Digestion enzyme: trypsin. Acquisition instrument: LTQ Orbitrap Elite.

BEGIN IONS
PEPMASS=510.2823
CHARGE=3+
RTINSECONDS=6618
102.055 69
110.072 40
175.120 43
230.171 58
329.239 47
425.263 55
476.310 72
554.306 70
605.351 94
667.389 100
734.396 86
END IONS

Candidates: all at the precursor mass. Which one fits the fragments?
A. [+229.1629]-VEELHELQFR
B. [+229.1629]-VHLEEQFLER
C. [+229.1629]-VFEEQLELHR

Final answer: C, [+229.1629]-VFEEQLELHR.

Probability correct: 99%
Marked peaks: 102.055 (Imm-E), 110.072 (Imm-H), 175.120 (y1), 230.171 (tag ion), 329.239 (b1), 425.263 (y3), 476.310 (b2), 554.306 (y4), 605.351 (b3), 667.389 (y5), 734.396 (b4)